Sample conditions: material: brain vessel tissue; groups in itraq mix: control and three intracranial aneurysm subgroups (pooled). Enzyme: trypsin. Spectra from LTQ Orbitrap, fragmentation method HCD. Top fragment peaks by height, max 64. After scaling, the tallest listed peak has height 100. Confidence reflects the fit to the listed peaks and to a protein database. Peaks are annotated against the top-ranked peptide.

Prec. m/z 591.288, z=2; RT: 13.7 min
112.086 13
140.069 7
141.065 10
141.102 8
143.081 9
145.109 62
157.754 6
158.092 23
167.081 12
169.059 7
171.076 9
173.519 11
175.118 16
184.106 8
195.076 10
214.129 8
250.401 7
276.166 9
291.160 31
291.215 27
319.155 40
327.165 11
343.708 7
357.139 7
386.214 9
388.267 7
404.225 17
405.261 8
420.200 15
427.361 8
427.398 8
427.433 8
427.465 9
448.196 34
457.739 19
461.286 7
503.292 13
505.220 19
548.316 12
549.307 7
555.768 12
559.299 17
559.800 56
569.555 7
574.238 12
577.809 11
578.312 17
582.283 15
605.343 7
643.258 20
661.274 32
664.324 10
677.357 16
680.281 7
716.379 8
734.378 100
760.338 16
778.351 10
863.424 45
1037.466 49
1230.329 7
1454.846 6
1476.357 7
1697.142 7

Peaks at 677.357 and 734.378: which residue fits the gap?
They sit 57.021 apart, and that matches glycine (G) (residue mass 57.021).

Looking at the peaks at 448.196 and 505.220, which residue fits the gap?
A residue mass of 57.021, that of glycine (G), matches the observed gap of 57.024.

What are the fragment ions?
175.118: y1 +R, 276.166: y2 +T, 404.225: y3 +Q, 503.292: y4 +V, 677.357: y6 +SS, 734.378: y7 +G, 863.424: y8 +E, 319.155: b1 +[iTRAQ4plex]-C[Propionamide], 448.196: b2 +E, 505.220: b3 +G, 778.351: b6 +SSV, 158.092: y1-NH3, 386.214: y3-H2O, 574.238: b4-H2O, 661.274: b5-H2O, 760.338: b6-H2O, 291.160: a1, 420.200: a2, 582.283: p-H2O(2+), 112.086: Imm-R-NH3, 145.109: tag ion

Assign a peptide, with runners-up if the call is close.
1. [iTRAQ4plex]-C[Propionamide]EGSSVQTR (0.90)